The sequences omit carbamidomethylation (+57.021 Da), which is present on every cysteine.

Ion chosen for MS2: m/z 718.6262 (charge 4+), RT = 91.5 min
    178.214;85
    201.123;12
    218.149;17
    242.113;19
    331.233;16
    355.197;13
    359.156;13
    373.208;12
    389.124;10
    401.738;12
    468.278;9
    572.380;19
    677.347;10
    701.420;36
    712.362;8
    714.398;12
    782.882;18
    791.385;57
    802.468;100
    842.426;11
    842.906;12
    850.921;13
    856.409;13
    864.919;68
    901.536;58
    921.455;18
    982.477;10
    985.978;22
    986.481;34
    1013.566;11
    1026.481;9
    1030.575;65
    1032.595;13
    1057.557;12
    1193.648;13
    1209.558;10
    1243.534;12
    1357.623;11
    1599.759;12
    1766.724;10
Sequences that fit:
- GTTILAK[+114.0429]HAWCGGNFLEVTEQILAK: 0.99
Elemental formula: C128H203N35O38S; Precursor error: +0.3 ppm; Share of listed intensity explained: 74%; Backbone bonds with an ion: 12 of 24; Protein match: Vesicle-associated membrane protein 7 (VAMP7, P51809); Protein positions: 11-35; Order taken from the database: G1-I4, L5-W10, G12-N14, Q21-I22, A24-K25
Annotated peaks: 802.468 [y7] | 864.919 [b15^2+] | 1030.575 [y9] | 901.536 [y8] | 791.385 [b14^2+] | 701.420 [y6] | 986.481 [b17^2+ iso1] | 985.978 [b17^2+] | 572.380 [y5] | 242.113 [b3-18] | 782.882 [b14-17^2+] | 921.455 [b16^2+] | 218.149 [y2] | 331.233 [y3] | 355.197 [b4-18] | 359.156 [internal TEQ] | 856.409 [b15-17^2+] | 1193.648 [b10] | 373.208 [b4] | 401.738 [y7^2+] | 201.123 [y2-17] | 1013.566 [y9-17] | 389.124 [internal CGGN] | 677.347 [b11^2+] | 468.278 [b5-18]

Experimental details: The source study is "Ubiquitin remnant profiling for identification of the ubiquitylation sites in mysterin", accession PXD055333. Sampled organism(s): Homo sapiens. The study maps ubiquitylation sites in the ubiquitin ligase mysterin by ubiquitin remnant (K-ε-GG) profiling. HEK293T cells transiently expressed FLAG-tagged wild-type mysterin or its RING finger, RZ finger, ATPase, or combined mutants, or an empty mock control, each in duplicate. Enzyme: trypsin. Instrument used: Orbitrap Fusion Lumos. Fragmentation used: HCD.